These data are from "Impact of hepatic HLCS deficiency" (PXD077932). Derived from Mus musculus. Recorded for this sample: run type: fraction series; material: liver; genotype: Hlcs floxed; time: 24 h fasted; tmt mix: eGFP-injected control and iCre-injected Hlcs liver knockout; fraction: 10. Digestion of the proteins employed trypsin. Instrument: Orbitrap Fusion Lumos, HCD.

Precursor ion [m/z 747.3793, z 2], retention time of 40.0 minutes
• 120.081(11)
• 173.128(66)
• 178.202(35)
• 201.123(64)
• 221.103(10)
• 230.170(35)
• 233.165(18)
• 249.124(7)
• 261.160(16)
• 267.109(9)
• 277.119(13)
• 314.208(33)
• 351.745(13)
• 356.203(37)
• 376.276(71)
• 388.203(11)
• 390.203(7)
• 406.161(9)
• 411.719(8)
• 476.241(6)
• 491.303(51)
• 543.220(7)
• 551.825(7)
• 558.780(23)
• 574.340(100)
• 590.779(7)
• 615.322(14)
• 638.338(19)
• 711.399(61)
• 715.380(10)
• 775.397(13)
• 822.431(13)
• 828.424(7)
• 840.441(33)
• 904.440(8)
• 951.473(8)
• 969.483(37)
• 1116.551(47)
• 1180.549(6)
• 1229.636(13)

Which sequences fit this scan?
{"SIIFEEHM(+15.99)DK(+229.16)": 0.99}

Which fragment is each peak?
376.276 y1 | 491.303 y2 | 638.338 y3 | 775.397 y4 | 904.440 y5 | 1180.549 y7 | 590.779 y7(2+) | 201.123 b2 | 314.208 b3 | 574.340 y3-64 | 711.399 y4-64 | 840.441 y5-64 | 969.483 y6-64 | 1116.551 y7-64 | 558.780 y7-64(2+) | 1229.636 y8-64 | 173.128 a2 | 715.380 parent-64(2+) | 390.203 int. IFE | 406.161 int. FEE | 543.220 int. FEEH | 120.081 immonium F | 230.170 tag ion